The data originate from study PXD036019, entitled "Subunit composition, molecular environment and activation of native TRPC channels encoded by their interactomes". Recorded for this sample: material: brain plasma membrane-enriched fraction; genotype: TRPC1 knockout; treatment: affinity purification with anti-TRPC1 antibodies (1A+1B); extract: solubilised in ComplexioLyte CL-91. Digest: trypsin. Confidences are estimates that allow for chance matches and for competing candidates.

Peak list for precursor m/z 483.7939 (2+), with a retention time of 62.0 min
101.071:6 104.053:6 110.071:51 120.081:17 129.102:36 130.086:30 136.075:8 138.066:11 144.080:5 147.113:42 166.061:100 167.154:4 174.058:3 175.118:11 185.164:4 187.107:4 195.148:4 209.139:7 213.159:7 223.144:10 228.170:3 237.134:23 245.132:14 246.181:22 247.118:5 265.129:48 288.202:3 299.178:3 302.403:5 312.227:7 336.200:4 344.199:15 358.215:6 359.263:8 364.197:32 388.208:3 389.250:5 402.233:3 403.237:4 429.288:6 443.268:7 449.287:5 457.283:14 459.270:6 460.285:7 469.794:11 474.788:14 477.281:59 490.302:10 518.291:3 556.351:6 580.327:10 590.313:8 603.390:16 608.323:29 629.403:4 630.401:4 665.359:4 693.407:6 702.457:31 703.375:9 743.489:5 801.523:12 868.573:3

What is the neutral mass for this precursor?
965.573 Da, obtained as 2 × (m/z − 1.00728).

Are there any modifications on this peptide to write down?
Yes, the peptide is modified: formylation on the N-terminus.

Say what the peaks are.
y1 +K at 147.113 | y2 +V at 246.181 | y3 +L at 359.263 | y4 +M at 490.302 | y5 +L at 603.390 | y6 +V at 702.457 | y7 +V at 801.523 | b1 +[Formyl]-H at 166.061 | b2 +V at 265.129 | b3 +V at 364.197 | b4 +L at 477.281 | b5 +M at 608.323 | y1-H2O at 129.102 | y1-NH3 at 130.086 | y2-H2O at 228.170 | b2-H2O at 247.118 | b4-H2O at 459.270 | b5-H2O at 590.313 | a1 at 138.066 | a2 at 237.134 | a3 at 336.200 | a4 at 449.287 | a5 at 580.327 | precursor-H2O²⁺ at 474.788 | internal VL-CO at 185.164 | internal VL at 213.159 | internal LM at 245.132 | internal VVL at 312.227 | internal VLM at 344.199 | internal LML at 358.215 | internal VVLM at 443.268 | internal VLML at 457.283 | immonium M at 104.053 | immonium H at 110.071

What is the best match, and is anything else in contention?
1. [Formyl]-HVVLMLVK: fairly high, 90%

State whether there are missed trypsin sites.
None.